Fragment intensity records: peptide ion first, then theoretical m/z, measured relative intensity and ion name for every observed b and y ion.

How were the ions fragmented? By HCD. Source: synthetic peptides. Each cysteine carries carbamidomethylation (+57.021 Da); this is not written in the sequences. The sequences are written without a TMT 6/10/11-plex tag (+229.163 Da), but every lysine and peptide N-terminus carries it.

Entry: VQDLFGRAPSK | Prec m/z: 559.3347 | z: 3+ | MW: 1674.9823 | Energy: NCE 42
# Mass,rel_int,label
280.684,0.14,y3++
329.239,0.27,b1
376.276,0.26,y1
394.253,0.02,y5++
422.764,0.04,y6++
457.297,0.14,b2
463.308,0.28,y2
496.298,0.05,y7++
523.303,0.24,b7++
552.840,0.48,y8++
560.361,0.71,y3
572.324,1.00,b3
610.353,0.05,y9++
631.398,0.33,y4
650.864,0.03,b10++
674.383,0.15,y10++
685.408,0.37,b4
832.477,0.10,b5
889.498,0.08,b6
991.589,0.03,y7
1219.700,0.01,y9
1347.758,0.03,y10
END

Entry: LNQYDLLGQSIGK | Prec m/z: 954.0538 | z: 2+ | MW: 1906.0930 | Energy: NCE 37
# Mass,rel_int,label
343.254,0.45,b1
376.276,0.31,y1
433.297,0.77,y2
457.297,0.38,b2
546.381,0.24,y3
585.356,0.39,b3
633.413,0.37,y4
748.419,0.16,b4
761.472,0.11,y5
818.493,0.54,y6
863.446,1.00,b5
931.577,0.21,y7
976.530,0.37,b6
1044.661,0.23,y8
1089.614,0.22,b7
1146.636,0.09,b8
1159.688,0.10,y9
1274.694,0.10,b9
1322.752,0.07,y10
1361.726,0.07,b10
1450.810,0.02,y11
1474.810,0.02,b11
1531.832,0.02,b12
1564.853,0.05,y12
END

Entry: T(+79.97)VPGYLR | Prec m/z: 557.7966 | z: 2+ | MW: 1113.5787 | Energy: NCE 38
# Mass,rel_int,label
175.119,1.00,y1
288.203,0.07,y2
303.174,0.09,y5++
411.184,0.33,b1
451.266,0.03,y3
510.253,0.12,b2
605.341,0.96,y5
664.327,0.11,b4
704.409,0.35,y6
827.390,0.11,b5
940.474,0.02,b6
END

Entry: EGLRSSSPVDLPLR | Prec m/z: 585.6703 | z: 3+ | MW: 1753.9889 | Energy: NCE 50
# Mass,rel_int,label
175.119,1.00,y1
193.132,0.02,y3++
288.203,0.06,y2
343.213,0.10,b4++
356.721,0.02,y6++
359.213,0.24,b1
385.256,0.27,y3
386.729,0.02,b5++
416.234,0.48,b2
430.245,0.04,b6++
473.761,0.24,b7++
492.280,0.01,y9++
498.340,0.79,y4
522.288,0.06,b8++
529.318,0.26,b3
571.822,0.06,b9++
613.367,0.10,y5
629.335,0.39,b10++
712.435,0.06,y6
809.488,0.07,y7
859.484,0.01,b6
896.520,0.02,y8
946.516,0.02,b7
983.552,0.02,y9
1070.584,0.03,y10
1257.664,0.04,b10
END

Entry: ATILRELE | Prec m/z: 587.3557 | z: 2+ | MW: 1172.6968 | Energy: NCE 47
# Mass,rel_int,label
148.060,0.19,y1
261.145,0.07,y2
301.207,0.29,b1
392.766,0.27,b5++
402.255,0.77,b2
457.287,0.09,b6++
515.339,1.00,b3
546.288,0.08,y4
628.423,0.35,b4
659.372,0.09,y5
772.456,0.05,y6
873.504,0.10,y7
END

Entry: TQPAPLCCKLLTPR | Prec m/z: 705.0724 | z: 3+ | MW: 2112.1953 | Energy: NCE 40
# Mass,rel_int,label
175.119,0.30,y1
272.172,0.27,y2
331.218,0.50,b1
373.219,0.11,y3
459.276,1.00,b2
478.826,0.03,y6++
486.303,0.07,y4
556.329,0.07,b3
558.842,0.04,y7++
599.388,0.23,y5
627.366,0.46,b4
638.857,0.06,y8++
695.399,0.03,y9++
724.419,0.02,b5
743.925,0.32,y10++
757.915,0.14,b9++
779.444,0.06,y11++
814.457,0.09,b10++
827.970,0.21,y12++
837.503,0.06,b6
870.999,0.03,b11++
956.645,0.02,y6
970.049,0.05,b13++
997.534,0.04,b7
1116.676,0.08,y7
1276.707,0.09,y8
1389.791,0.04,y9
1486.844,0.17,y10
1557.881,0.03,y11
1654.933,0.07,y12
END